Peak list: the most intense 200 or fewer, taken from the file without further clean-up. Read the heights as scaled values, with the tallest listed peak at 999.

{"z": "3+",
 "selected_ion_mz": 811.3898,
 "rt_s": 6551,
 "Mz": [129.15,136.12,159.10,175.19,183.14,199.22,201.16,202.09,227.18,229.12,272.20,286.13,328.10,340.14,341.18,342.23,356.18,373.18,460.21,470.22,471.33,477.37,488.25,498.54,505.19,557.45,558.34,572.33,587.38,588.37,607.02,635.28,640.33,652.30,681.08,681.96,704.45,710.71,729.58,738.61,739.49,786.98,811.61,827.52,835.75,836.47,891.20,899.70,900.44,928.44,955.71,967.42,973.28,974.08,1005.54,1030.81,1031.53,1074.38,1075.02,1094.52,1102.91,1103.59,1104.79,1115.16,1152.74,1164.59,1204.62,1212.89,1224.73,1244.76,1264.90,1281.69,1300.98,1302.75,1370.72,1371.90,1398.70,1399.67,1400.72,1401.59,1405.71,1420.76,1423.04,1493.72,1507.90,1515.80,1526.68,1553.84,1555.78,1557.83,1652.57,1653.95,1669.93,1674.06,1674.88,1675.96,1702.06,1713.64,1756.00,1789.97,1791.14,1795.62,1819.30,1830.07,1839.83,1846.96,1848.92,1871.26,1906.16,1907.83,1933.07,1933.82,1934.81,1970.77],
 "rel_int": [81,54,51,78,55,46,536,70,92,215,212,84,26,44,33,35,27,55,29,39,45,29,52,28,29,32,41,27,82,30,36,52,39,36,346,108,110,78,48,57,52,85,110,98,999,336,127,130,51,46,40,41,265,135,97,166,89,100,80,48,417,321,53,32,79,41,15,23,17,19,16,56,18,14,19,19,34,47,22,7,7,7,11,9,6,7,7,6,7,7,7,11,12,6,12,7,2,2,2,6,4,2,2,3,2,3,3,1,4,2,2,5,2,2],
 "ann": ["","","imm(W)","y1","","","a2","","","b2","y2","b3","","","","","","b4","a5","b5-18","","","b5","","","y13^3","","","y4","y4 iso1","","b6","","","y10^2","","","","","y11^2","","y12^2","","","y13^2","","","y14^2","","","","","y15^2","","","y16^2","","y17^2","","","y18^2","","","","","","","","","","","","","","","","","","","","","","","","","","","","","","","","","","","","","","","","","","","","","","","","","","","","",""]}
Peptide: DLGSDFQPPDFRDLLEWEPR (0.99)
Formula: C110H158N28O35
Mass error: +1.3 ppm
Share of listed intensity explained: 53%
Bonds covered: 12 of 19
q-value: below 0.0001
Protein match: Microtubule cross-linking factor 2 (Mtcl2, E1U8D0)
Location: 762-781

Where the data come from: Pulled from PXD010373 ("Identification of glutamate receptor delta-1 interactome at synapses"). Sample: Mus musculus. Conditions of this sample: strain: Swiss; material: brain synaptic membrane fraction; time: postnatal day 15; extract: immunoprecipitation, on-bead tryptic digest. Digestion protease: trypsin. Instrument and fragmentation method: Orbitrap Fusion Lumos, HCD. The fragment scans are low resolution (about ±0.5 m/z).